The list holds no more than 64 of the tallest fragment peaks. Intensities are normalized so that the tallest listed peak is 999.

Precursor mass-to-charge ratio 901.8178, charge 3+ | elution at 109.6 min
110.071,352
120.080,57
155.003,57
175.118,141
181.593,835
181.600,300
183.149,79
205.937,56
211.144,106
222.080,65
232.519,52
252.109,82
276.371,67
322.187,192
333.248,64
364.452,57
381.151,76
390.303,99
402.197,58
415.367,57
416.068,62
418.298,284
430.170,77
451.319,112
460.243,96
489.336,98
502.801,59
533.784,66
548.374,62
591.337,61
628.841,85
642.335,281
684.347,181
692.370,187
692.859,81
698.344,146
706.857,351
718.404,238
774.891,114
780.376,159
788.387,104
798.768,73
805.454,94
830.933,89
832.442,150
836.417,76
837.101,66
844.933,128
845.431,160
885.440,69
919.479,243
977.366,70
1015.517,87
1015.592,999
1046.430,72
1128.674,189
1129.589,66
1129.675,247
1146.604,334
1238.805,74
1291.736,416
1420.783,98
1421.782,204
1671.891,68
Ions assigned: 175.118 -> y1 +R, 322.187 -> y2 +F, 692.370 -> y6, 805.454 -> y7 +L, 1015.592 -> y9 +PI, 1128.674 -> y10 +L, 1291.736 -> y11 +Y, 1420.783 -> y12 +E, 1671.891 -> y14 +NH, 418.298 -> b1 +(+304.21)-I, 489.336 -> b2 +A, 718.404 -> b4 +ND, 832.442 -> b5 +N, 919.479 -> b6 +S, 1146.604 -> b8 +LN, 642.335 -> b9++ +H, 706.857 -> b10++ +E, 788.387 -> b11++ +Y, 844.933 -> b12++ +L, 1129.589 -> b8-NH3, 698.344 -> b10-NH3++, 836.417 -> b12-NH3++, 390.303 -> a1, 183.149 -> int. LP-CO, 211.144 -> int. LP, 252.109 -> int. NH, 381.151 -> int. NHE, 430.170 -> int. HEY, 110.071 -> H immonium, 120.080 -> F immonium, 845.431 -> b12++ isotope, 1129.675 -> y10 isotope
Matches:
  (+304.21)-IANDNSLNHEYLPILGLAEFR	0.99
Elemental formula: C116[13C]7H192N30[15N]2O36
Calculated mass: 2702.4353 Da
Explained intensity: 63%
Bonds covered: 15 of 20
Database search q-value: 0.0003
Protein: Aspartate aminotransferase, cytoplasmic (Got1, P05201)
Position in protein: 61-81
Organism: Mus musculus
Observed mass: 2702.432 Da
Residues the ladder does not order: N3-D4, P13-I14, G16-E19

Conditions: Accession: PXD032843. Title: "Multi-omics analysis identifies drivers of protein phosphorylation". Organism(s): Mus musculus. Recorded for this sample: strain: Collaborative Cross strains (mixed in multiplex); material: heart; treatment: fasted 6 hours; extract: Fe-NTA phosphopeptide enrichment; multiplexed samples: male and female mice of 58 Collaborative Cross strains plus pooled reference. Proteolysis was carried out with trypsin. Fragmentation by HCD.